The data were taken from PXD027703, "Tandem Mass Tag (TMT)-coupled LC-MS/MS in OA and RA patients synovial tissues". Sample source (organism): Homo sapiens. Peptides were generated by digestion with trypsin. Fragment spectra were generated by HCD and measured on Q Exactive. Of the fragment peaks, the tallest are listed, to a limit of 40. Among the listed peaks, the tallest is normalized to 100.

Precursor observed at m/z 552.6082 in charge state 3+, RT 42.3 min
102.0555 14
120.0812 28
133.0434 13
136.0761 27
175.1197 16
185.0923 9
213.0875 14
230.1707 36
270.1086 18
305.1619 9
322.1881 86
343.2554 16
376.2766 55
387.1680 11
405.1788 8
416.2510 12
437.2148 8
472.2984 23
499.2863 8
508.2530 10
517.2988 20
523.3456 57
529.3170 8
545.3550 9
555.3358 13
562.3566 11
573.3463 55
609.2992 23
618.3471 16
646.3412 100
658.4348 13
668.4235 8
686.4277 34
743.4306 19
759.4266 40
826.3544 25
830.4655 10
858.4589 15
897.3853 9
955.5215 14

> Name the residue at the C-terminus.
It is arginine (R).

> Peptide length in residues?
It has 12 residues.

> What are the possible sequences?
[TMT6plex]-WTELAGC[Carbamidomethyl]TADFR
Confidence in the match: secure, 99%
Not ruled out: -

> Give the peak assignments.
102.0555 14 immonium E
120.0812 28 immonium F
133.0434 13 immonium C(cam)
136.0761 27 unassigned
175.1197 16 y1
185.0923 9 unassigned
213.0875 14 unassigned
230.1707 36 intact tag
270.1086 18 unassigned
305.1619 9 y2-NH3
322.1881 86 y2
343.2554 16 unassigned
376.2766 55 unassigned
387.1680 11 unassigned
405.1788 8 unassigned
416.2510 12 b1
437.2148 8 y3
472.2984 23 unassigned
499.2863 8 b2-H2O
508.2530 10 y4
517.2988 20 b2
523.3456 57 unassigned
529.3170 8 unassigned
545.3550 9 unassigned
555.3358 13 unassigned
562.3566 11 unassigned
573.3463 55 unassigned
609.2992 23 y5
618.3471 16 a3
646.3412 100 b3
658.4348 13 unassigned
668.4235 8 unassigned
686.4277 34 unassigned
743.4306 19 unassigned
759.4266 40 b4
826.3544 25 y7
830.4655 10 b5
858.4589 15 unassigned
897.3853 9 y8
955.5215 14 unassigned

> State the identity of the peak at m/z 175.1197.
The peak at m/z 175.1197 belongs to y1, i.e. the last residue (R), charge 1+.

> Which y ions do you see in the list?
y1, y2, y3, y4, y5, y7 and y8.